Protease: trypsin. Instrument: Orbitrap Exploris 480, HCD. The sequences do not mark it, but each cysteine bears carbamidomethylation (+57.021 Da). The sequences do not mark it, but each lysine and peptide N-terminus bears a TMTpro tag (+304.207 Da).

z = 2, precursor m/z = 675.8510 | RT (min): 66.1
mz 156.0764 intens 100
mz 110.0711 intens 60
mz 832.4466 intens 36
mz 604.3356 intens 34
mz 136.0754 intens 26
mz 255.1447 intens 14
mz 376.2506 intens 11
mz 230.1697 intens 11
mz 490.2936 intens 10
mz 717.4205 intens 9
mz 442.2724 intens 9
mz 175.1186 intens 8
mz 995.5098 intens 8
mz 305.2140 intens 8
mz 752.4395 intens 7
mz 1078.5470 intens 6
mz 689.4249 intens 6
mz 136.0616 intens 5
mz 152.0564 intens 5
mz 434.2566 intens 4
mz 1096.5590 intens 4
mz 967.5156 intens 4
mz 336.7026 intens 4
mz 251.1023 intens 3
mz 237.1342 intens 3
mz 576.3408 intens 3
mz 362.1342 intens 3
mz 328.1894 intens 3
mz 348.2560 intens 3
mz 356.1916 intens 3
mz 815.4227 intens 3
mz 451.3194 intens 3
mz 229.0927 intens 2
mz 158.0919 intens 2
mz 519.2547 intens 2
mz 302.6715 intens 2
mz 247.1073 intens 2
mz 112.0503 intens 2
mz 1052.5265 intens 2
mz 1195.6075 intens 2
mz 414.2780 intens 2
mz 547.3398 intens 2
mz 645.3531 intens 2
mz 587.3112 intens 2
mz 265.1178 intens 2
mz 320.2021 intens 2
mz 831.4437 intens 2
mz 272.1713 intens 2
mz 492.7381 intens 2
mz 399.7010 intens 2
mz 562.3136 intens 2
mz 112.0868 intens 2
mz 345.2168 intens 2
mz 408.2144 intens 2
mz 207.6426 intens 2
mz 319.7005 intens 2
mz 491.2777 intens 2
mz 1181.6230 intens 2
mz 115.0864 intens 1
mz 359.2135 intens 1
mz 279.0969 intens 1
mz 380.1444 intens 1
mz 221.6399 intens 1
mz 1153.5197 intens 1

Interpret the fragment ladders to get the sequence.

The precursor m/z of 675.8510 at charge 2+ translates to a neutral mass of 1349.687 Da.

Reading the y ions from the C-terminus, with water plus a proton (19.018) as the start:
y1 156.0764: +137.0586 = H
y2 255.1447: +99.0683 = V
y3 356.1916: +101.0469 = T
y4 519.2547: +163.0631 = Y
MH+ exceeds the last y ion by 831.44, corresponding to a gap (residues unknown)

The b ladder begins at 1.007 (a proton) and is read from the N-terminus:
b1 376.2506: +375.2433 = A with the terminal +304.21
b2 490.2936: +114.0430 = N
b3 604.3356: +114.0420 = N
b4 717.4205: +113.0849 = L/I
b5 832.4466: +115.0261 = D
b6 995.5098: +163.0632 = Y
b7 1096.5590: +101.0492 = T
From: last b ion; to: whole peptide (MH+ - H2O); difference: 236.13 = a gap that may be H + V (this step gives no order)

The matching peptide is ANNIDYTVH; 1349.690 Da is its calculated mass. Note that the steps do not separate L from I.

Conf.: almost certain
Peak labels:
immonium H 110.0711
immonium Y 136.0754
y(1) 156.0764
int. NN 229.0927
y(2)-H2O 237.1342
int. YT-H2O 247.1073
int. DY-CO 251.1023
y(2) 255.1447
int. YT 265.1178
int. DY 279.0969
tag ion 305.2140
a(1) 348.2560
y(3) 356.1916
int. DYT-H2O 362.1342
b(1) 376.2506
int. DYT 380.1444
b(2) 490.2936
y(4) 519.2547
a(3) 576.3408
b(3)-NH3 587.3112
b(3) 604.3356
a(4) 689.4249
b(4) 717.4205
b(5)-NH3 815.4227
b(5) 832.4466
a(6) 967.5156
b(6) 995.5098
b(7)-H2O 1078.5470
b(7) 1096.5590